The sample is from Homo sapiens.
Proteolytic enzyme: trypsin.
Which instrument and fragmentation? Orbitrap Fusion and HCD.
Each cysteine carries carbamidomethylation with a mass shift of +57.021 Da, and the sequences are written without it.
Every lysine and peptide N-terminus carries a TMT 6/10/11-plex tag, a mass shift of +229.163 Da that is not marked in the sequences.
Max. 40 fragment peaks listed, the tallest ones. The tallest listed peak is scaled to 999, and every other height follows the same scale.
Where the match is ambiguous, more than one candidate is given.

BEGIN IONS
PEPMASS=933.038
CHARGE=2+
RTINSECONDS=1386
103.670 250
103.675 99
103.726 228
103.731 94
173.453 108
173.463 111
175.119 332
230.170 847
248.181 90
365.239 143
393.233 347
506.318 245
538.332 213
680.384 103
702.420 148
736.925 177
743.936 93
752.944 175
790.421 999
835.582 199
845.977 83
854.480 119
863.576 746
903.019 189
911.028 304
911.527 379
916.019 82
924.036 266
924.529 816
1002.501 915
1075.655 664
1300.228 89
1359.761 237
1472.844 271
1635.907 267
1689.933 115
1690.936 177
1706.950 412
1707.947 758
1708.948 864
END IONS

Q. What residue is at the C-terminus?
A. Arginine [R].

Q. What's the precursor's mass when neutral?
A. 1864.061 Da, obtained as 2 × (m/z − 1.00728).

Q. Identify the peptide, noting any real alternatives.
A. YLKPDVTQTWR - confident

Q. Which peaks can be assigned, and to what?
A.
y1	175.119
whole tag	230.170
a1	365.239
b1	393.233
b2	506.318
b5++	538.332
y9++	680.384
b8++	702.420
y10++	736.925
b9-H2O++	743.936
b9++	752.944
y6	790.421
a3	835.582
b10++	845.977
b3	863.576
parent-H2O++	924.036
parent-NH3++	924.529
y8	1002.501
b5	1075.655
y9	1359.761
y10	1472.844

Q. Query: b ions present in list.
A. b1, b2, b3, b5, b8, b9 and b10.